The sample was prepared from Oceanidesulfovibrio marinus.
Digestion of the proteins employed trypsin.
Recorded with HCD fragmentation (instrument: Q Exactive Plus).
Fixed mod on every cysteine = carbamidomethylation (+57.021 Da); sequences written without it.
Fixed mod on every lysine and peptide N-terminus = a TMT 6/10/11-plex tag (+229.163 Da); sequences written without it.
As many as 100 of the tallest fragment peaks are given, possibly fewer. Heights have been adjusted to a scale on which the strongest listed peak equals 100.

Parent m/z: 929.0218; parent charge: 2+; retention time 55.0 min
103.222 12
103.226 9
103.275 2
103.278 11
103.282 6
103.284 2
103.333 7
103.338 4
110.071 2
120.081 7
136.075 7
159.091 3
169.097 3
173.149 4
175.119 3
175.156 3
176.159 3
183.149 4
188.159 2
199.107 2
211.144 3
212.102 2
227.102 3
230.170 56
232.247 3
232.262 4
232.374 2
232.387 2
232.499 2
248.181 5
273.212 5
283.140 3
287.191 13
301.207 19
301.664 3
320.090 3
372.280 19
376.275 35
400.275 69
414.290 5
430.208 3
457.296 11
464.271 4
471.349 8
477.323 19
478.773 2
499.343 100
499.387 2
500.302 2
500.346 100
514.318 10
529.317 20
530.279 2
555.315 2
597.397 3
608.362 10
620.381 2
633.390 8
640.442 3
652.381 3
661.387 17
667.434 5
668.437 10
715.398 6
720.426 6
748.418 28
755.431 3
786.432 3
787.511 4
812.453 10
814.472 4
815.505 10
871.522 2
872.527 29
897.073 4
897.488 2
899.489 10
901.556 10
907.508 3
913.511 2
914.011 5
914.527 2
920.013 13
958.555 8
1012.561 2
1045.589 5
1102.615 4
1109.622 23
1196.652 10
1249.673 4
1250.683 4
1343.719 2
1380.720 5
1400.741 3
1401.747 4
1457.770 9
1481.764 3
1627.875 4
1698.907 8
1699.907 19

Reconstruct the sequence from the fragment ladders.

The neutral mass of the precursor (m/z 929.0218, 2+) is 1856.029 Da.

y-ion series, C-terminus onward, starting at 19.018 (water plus a proton):
y1 376.275: +357.257 = K(+229.16)
y2 477.323: +101.048 = T
y3 608.362: +131.039 = M
y4 755.431: +147.069 = F
y5 812.453: +57.022 = G
y6 899.489: +87.036 = S
y7 1012.561: +113.072 = L/I
y8 1109.622: +97.061 = P
y9 1196.652: +87.030 = S
y10 1343.719: +147.067 = F
y11 1400.741: +57.022 = G
y12 1457.770: +57.029 = G
Spacing between the final y ion and MH+: 399.27 = maybe A + V, or G + L/I, after taking off the terminal +229.16; order not shown

Stepping through the b ions from the N-terminus, beginning from a proton (1.007):
b1 287.191: +286.184 = G with the terminal +229.16
b2 400.275: +113.084 = L/I
b3 457.296: +57.021 = G
b4 514.318: +57.022 = G
b5 661.387: +147.069 = F
b6 748.418: +87.031 = S
b8 958.555: +210.137 = maybe L/I + P; order not shown
b9 1045.589: +87.034 = S
b10 1102.615: +57.026 = G
b11 1249.673: +147.058 = F
b12 1380.720: +131.047 = M
b13 1481.764: +101.044 = T
Difference between MH+ less water and the last b ion: 357.26 = K(+229.16)

Record: peptide GIGGFSPLSGFMTK, matched; mass 1856.027 Da, calculated. The steps do not tell L from I, so the letters chosen there are not shown by the ladders.

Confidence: 99%
Assignments: {"immonium F": 120.08, "cleaved tag": 230.17, "b1": 287.19, "a2": 372.28, "y1": 376.28, "b2": 400.28, "b3": 457.30, "y2": 477.32, "b4": 514.32, "y8(2+)": 555.32, "y3": 608.36, "a5": 633.39, "b5": 661.39, "a6": 720.43, "b6": 748.42, "y4": 755.43, "y5": 812.45, "y6": 899.49, "precursor-H2O(2+)": 920.01, "b8": 958.56, "y7": 1012.56, "b9": 1045.59, "b10": 1102.62, "y8": 1109.62, "y9": 1196.65, "b11": 1249.67, "b11 13C": 1250.68, "y10": 1343.72, "b12": 1380.72, "y11": 1400.74, "y11 13C": 1401.75, "y12": 1457.77, "b13": 1481.76}